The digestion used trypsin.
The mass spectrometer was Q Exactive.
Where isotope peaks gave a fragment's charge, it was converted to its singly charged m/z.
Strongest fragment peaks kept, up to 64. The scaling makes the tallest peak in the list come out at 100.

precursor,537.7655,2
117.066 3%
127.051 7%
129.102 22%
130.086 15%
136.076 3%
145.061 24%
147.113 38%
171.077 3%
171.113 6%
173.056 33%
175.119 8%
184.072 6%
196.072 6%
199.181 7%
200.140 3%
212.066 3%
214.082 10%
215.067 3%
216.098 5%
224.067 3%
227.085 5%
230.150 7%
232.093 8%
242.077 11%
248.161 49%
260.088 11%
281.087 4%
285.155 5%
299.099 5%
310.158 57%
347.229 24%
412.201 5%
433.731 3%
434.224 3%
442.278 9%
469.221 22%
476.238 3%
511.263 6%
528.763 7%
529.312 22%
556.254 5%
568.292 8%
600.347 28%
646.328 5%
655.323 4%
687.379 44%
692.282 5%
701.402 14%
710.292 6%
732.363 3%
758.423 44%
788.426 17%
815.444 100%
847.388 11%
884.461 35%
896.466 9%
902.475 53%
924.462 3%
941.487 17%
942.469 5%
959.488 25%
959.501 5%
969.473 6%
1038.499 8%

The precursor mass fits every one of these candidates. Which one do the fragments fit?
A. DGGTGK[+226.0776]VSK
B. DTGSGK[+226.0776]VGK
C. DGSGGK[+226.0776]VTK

Option C.

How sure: 90%
Peaks accounted for: y6 815.444 | y7 902.475 | y2 248.161 | y5 758.423 | y1 147.113 | y7-H2O 884.461 | b2 173.056 | y3 347.229 | a2 145.061 | y1-H2O 129.102 | internal GGK[+226.0776] 469.221 | y8-H2O 941.487 | y1-NH3 130.086 | y4 701.402 | b3 260.088 | b3-H2O 242.077 | a3 232.093 | internal GGK[+226.0776]V 568.292 | y2-H2O 230.150 | parent-H2O++ 528.763 | b6-H2O 710.292 | internal SGGK[+226.0776] 556.254 | y8-NH3 942.469 | y8 959.501 | internal GK[+226.0776] 412.201 | b4-H2O 299.099